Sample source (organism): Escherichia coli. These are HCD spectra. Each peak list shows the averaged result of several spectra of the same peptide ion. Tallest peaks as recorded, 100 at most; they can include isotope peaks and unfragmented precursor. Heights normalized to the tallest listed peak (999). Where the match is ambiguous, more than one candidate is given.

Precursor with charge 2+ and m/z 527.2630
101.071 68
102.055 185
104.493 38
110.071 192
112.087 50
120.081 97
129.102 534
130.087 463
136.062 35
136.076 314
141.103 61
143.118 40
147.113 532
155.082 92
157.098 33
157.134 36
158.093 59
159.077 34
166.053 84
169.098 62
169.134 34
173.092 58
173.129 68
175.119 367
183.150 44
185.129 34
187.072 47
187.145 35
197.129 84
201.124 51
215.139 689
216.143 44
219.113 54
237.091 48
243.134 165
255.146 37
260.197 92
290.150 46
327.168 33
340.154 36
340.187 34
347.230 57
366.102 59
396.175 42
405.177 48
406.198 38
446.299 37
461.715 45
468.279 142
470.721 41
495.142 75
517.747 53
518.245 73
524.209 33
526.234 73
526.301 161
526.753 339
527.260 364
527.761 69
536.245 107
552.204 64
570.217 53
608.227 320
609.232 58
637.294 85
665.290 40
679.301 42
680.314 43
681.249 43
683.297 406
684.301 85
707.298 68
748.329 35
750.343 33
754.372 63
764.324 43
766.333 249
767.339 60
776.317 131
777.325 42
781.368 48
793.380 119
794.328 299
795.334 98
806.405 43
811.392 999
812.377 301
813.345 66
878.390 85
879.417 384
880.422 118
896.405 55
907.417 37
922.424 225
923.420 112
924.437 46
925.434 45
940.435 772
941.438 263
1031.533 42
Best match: LEGGNDVSLK plus a sodium ion in place of a proton (+21.982 Da), site not determined - 99%
Organism: Escherichia coli
Fragment assignments: y1 147.113, y2 260.197, y3 347.230, y4 446.299, y7 754.372, y8 811.392, y8^2+ 406.198, y9 940.435, y9^2+ 470.721, b2 243.134, b6 608.227, b7 707.298, b8 794.328, b9 907.417, y1-H2O 129.102, y1-NH3 130.087, y8-H2O 793.380, y9-H2O 922.424, y9-H2O^2+ 461.715, b8-H2O 776.317, a2 215.139, a7 679.301, a8 766.333, a9 879.417, precursor^2+ 527.260, EG-CO internal 159.077, SL-CO internal 173.129, EG internal 187.072, SL internal 201.124, GGND[+21.9819] internal 366.102, immonium E 102.055, a2 isotope 216.143, precursor^2+ isotope 527.761, b6 isotope 609.232, a8 isotope 767.339, b8-H2O isotope 777.325, b8 isotope 795.334, a9 isotope 880.422, y9-H2O isotope 923.420, y9-H2O 2nd isotope 924.437, y9-H2O 3rd isotope 925.434, y9 isotope 941.438